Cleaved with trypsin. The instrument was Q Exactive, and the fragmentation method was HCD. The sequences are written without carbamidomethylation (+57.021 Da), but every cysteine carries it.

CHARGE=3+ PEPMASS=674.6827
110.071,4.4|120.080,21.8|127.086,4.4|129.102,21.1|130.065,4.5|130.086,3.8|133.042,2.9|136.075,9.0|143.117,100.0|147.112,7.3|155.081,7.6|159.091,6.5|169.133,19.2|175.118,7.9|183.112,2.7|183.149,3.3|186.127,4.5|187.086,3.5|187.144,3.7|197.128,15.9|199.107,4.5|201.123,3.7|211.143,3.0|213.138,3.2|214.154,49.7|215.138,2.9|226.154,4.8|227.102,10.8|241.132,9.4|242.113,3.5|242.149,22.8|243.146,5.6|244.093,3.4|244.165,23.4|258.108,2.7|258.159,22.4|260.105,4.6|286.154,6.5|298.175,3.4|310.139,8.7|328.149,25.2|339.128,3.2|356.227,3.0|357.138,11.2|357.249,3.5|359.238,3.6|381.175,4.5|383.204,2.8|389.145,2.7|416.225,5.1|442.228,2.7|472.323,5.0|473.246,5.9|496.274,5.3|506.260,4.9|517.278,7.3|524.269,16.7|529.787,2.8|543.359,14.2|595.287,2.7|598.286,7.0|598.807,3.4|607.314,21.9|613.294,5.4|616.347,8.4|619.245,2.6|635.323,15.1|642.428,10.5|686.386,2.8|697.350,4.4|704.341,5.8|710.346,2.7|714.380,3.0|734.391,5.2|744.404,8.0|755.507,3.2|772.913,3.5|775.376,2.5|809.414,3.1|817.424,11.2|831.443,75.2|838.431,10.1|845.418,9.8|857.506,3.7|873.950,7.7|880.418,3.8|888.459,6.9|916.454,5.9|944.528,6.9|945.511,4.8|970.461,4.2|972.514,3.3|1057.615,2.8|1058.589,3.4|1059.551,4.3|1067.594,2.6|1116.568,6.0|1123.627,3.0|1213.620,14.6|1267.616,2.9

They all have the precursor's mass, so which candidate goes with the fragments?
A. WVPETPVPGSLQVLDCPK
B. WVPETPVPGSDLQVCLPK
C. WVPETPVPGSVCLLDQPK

B, namely WVPETPVPGSDLQVCLPK.

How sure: high, 99%
Peaks accounted for: 129.102 = y1-H2O; 130.086 = y1-NH3; 133.042 = imm(C(cam)); 147.112 = y1; 159.091 = imm(W); 226.154 = y2-H2O; 244.165 = y2; 258.159 = a2; 286.154 = b2; 357.249 = y3; 383.204 = b3; 517.278 = y4; 595.287 = b5-H2O; 598.807 = y11-NH3++; 607.314 = y11++; 613.294 = b5; 616.347 = y5; 710.346 = b6; 744.404 = y6; 809.414 = b7; 888.459 = b8-H2O; 972.514 = y8; 1059.551 = y9; 1116.568 = y10; 1213.620 = y11